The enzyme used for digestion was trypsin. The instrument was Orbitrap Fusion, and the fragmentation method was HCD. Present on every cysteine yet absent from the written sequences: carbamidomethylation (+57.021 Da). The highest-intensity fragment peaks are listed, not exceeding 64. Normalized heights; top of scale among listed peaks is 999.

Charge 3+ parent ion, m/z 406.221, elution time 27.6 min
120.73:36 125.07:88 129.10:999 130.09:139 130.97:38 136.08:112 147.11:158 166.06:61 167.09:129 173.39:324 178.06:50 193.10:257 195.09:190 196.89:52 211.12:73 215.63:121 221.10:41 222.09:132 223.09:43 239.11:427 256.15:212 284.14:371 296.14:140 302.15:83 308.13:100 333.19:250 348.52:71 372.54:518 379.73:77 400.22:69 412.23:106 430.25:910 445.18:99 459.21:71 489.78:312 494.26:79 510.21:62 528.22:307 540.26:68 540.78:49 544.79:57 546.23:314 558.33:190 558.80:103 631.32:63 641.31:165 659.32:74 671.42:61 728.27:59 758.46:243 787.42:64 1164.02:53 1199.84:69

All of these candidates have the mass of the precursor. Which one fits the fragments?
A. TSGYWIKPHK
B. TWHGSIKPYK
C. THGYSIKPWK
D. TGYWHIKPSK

Answer: C
Looking at matched b and y ions, we get 1 for A, 1 for B, 15 for C and 1 for D.

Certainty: firm, 99%
Peak identities:
y1-H2O	129.10
y3	430.25
y9+++	372.54
b2	239.11
PW internal	284.14
b5	546.23
y8++	489.78
b5-H2O	528.22
y2	333.19
y6	758.46
PW-CO internal	256.15
y4	558.33
HG internal	195.09
b6-H2O	641.31
y1	147.11
b3	296.14
y1-NH3	130.09
HG-CO internal	167.09
y3++	215.63
imm. Y	136.08
y3-H2O	412.23
GYS internal	308.13
HGYS internal	445.18
y6++	379.73
b6	659.32
a2	211.12
b4	459.21
precursor-H2O+++	400.22
b7	787.42
a6	631.32
y5	671.42
b2-H2O	221.10